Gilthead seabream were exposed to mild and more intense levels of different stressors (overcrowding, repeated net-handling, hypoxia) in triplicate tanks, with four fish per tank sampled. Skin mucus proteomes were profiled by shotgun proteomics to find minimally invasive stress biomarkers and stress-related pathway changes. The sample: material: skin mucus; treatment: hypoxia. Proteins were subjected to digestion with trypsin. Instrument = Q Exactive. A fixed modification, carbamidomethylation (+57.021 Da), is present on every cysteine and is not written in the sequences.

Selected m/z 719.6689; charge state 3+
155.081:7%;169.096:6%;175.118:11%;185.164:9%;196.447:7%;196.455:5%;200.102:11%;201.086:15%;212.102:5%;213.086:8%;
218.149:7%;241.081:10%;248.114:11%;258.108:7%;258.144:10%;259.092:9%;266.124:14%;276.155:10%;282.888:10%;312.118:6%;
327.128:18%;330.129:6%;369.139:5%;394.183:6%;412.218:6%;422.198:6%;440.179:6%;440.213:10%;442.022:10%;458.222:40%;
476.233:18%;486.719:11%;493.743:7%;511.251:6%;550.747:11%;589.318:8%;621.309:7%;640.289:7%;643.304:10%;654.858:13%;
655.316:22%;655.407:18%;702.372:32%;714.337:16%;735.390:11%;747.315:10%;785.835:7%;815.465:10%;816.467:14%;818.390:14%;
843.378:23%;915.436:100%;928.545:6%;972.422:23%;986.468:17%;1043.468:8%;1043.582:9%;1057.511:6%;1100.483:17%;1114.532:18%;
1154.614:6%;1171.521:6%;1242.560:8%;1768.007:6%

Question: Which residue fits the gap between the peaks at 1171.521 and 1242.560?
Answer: Observed 71.039, residue mass 71.037, matched to alanine (A).

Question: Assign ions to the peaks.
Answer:
276.155  y_2 +EK
476.233  y_4 +AE
589.318  y_5 +I
818.390  y_7 +ND
915.436  y_8 +P
458.222  y_8^2
986.468  y_9 +A
493.743  y_9^2
1057.511  y_10 +A
1114.532  y_11 +G
643.304  b_5
714.337  b_6 +A
843.378  b_7 +E
422.198  b_7^2
972.422  b_8 +E
486.719  b_8^2
1043.468  b_9 +A
1100.483  b_10 +G
550.747  b_10^2
1171.521  b_11 +A
1242.560  b_12 +A
258.144  y_2-18
169.096  int. AP
200.102  int. AGA
201.086  int. EA
212.102  int. PN
241.081  int. EE-18
258.108  int. QE
259.092  int. EE
312.118  int. EAE-18
327.128  int. PND
330.129  int. EAE
440.213  int. PNDI
511.251  int. PNDIA
640.289  int. PNDIAE

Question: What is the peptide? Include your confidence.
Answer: KQEQEAEEAGAAPNDIAEEK (confident, 99%)
Likely also present: GAHQNIIPASTGAAK, charge 2, m/z 718.39; its peaks: y_2 218.149, b_3 266.124, b_4 394.183, b_6 621.309, y_8 702.372, y_9 815.465, y_10 928.545